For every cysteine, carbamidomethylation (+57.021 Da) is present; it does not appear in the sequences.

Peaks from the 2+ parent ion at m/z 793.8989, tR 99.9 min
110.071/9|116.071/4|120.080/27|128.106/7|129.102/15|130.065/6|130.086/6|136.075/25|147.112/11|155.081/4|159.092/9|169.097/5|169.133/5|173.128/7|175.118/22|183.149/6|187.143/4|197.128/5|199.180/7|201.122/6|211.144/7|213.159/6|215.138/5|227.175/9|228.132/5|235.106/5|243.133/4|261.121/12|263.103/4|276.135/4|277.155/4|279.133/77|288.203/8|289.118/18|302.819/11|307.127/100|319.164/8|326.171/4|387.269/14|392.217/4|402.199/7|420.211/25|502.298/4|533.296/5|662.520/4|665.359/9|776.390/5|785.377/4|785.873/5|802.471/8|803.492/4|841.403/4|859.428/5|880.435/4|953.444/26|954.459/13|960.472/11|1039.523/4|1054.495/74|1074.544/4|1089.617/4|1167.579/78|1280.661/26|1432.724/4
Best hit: [+42.0106]-TYIITCQYDVLR
Confidence: 0.80
Neutral mass: 1585.783 Da
Interpreted peaks:
110.071/9 n/a|116.071/4 a1|120.080/27 n/a|128.106/7 n/a|129.102/15 n/a|130.065/6 n/a|130.086/6 n/a|136.075/25 immonium Y|147.112/11 n/a|155.081/4 n/a|159.092/9 n/a|169.097/5 n/a|169.133/5 n/a|173.128/7 n/a|175.118/22 y1|183.149/6 n/a|187.143/4 IT-CO internal|197.128/5 IT-H2O internal|199.180/7 II-CO internal|201.122/6 n/a|211.144/7 n/a|213.159/6 VL internal|215.138/5 IT internal|227.175/9 II internal|228.132/5 n/a|235.106/5 n/a|243.133/4 n/a|261.121/12 n/a|263.103/4 n/a|276.135/4 n/a|277.155/4 YI internal|279.133/77 a2|288.203/8 y2|289.118/18 b2-H2O|302.819/11 n/a|307.127/100 b2|319.164/8 n/a|326.171/4 n/a|387.269/14 y3|392.217/4 a3|402.199/7 b3-H2O|420.211/25 b3|502.298/4 y4|533.296/5 b4|662.520/4 n/a|665.359/9 y5|776.390/5 y6-NH3|785.377/4 parent-NH3(2+)|785.873/5 parent-NH3(2+) 13C|802.471/8 n/a|803.492/4 n/a|841.403/4 n/a|859.428/5 n/a|880.435/4 n/a|953.444/26 y7|954.459/13 n/a|960.472/11 n/a|1039.523/4 n/a|1054.495/74 y8|1074.544/4 n/a|1089.617/4 n/a|1167.579/78 y9|1280.661/26 y10|1432.724/4 n/a

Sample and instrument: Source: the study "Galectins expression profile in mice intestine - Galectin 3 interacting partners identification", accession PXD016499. Species of origin: Mus musculus. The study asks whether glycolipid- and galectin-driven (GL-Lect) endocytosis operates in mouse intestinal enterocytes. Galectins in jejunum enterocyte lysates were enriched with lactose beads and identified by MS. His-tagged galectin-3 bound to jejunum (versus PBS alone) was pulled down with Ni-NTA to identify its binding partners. The sample: strain: C57BL/6; material: jejunum enterocytes. Digestion protease: trypsin. Peptides were fragmented with HCD.